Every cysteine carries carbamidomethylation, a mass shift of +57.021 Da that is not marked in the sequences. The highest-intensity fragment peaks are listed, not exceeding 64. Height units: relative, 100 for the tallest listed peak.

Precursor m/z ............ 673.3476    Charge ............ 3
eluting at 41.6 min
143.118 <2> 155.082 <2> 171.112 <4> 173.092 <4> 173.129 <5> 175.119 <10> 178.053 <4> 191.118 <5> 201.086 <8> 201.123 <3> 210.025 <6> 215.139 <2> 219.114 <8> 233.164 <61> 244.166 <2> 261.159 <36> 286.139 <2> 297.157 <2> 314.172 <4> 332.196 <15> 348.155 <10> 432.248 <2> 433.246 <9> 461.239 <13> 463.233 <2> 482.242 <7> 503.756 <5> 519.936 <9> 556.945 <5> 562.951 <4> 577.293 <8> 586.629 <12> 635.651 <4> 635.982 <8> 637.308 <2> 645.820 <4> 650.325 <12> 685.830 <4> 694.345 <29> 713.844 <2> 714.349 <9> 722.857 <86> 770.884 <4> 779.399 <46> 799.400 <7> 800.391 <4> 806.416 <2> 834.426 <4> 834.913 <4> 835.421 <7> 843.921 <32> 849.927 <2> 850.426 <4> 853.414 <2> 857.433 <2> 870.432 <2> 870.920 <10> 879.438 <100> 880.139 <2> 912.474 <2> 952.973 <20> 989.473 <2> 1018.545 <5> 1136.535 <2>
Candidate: LFAEIGPHFAERPGGYTR
Match confidence: 99%
Elemental formula: C93H136N26O25 | Error: +2.0 ppm | Matched intensity: 87% | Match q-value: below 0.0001 | Source protein: Large ribosomal subunit protein bL17 (rplQ, A0A9R0NRD0) | Protein positions: 79-96 | Protein's organism: Amycolatopsis mediterranei | Precursor neutral mass: 2017.021 Da | Order taken from the database: A10-R12, P13-T17
Annotated peaks: y(1) = 175.119, y(6) = 650.325, y(9)(2+) = 503.756, y(10)(2+) = 577.293, y(11)(2+) = 645.820, y(12)(2+) = 694.345, y(13)(2+) = 722.857, y(14)(2+) = 779.399, y(15)(2+) = 843.921, y(15)(3+) = 562.951, y(16)(2+) = 879.438, y(16)(3+) = 586.629, y(17)(2+) = 952.973, y(17)(3+) = 635.651, b(2) = 261.159, b(3) = 332.196, b(4) = 461.239, y(9)-NH3 = 989.473, y(11)-NH3(2+) = 637.308, y(12)-NH3(2+) = 685.830, y(13)-NH3(2+) = 714.349, y(14)-NH3(2+) = 770.884, y(15)-H2O(2+) = 834.913, y(16)-H2O(2+) = 870.432, y(16)-NH3(2+) = 870.920, a(2) = 233.164, a(4) = 433.246, internal IG-CO = 143.118, internal GP = 155.082, internal IG = 171.112, internal AE-CO = 173.092, internal FA-CO = 191.118, internal AE = 201.086, internal FA = 219.114, internal AEI = 314.172, internal FAE = 348.155, y(17)(3+) isotope = 635.982, y(15)-H2O(2+) isotope = 835.421

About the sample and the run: organism=Amycolatopsis mediterranei S699. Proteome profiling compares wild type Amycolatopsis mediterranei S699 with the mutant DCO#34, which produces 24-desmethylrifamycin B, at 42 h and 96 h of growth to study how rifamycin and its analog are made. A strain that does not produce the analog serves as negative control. The sample: material: cells. Protease used: trypsin. Instrument = Q Exactive.